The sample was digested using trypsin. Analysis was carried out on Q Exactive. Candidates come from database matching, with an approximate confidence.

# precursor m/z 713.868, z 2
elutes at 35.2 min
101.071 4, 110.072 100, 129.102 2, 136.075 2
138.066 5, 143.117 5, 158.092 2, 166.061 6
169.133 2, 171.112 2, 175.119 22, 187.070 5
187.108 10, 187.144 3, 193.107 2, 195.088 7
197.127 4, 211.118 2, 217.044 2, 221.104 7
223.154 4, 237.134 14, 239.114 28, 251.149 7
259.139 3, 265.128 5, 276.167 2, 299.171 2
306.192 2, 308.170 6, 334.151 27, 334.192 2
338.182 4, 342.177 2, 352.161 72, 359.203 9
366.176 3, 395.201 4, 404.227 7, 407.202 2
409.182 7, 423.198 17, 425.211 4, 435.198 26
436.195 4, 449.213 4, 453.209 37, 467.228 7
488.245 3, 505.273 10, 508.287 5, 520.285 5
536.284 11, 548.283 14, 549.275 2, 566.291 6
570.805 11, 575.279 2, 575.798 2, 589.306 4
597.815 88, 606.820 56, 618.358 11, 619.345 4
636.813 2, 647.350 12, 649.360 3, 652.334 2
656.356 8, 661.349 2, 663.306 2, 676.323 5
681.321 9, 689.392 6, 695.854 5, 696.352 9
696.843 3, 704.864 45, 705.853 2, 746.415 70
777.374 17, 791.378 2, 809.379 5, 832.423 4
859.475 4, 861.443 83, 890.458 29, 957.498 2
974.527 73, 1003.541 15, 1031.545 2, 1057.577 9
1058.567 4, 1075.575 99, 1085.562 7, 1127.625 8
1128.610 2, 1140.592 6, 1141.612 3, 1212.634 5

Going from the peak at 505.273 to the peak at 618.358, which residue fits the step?
The difference is 113.085, which corresponds to leucine or isoleucine (L/I), residue mass 113.084.

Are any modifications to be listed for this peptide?
No modifications to list.

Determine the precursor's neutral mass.
The neutral mass is 1425.721 Da, from (m/z − 1.00728) × 2.

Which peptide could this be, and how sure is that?
DVHTIDGALTGATR [99%]

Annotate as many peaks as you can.
110.072 imm. H
158.092 y1-NH3+
175.119 y1+
187.108 a2+
211.118 int(HT-CO)
221.104 int(HT-H2O)
237.134 int(VH)
239.114 int(HT)
259.139 y2-NH3+
276.167 y2+
334.151 b3-H2O+
338.182 int(VHT)
352.161 b3+
404.227 y4+
435.198 b4-H2O+
453.209 b4+
467.228 int(HTID)
488.245 y5-NH3+
505.273 y5+
548.283 b5-H2O+
566.291 b5+
597.815 y12-H2O++
606.820 y12++
618.358 y6+
647.350 y13-H2O++
656.356 y13++
663.306 b6-H2O+
681.321 b6+
689.392 y7+
704.864 prec-H2O++
746.415 y8+
809.379 b8+
861.443 y9+
957.498 y10-NH3+
974.527 y10+
1075.575 y11+
1212.634 y12+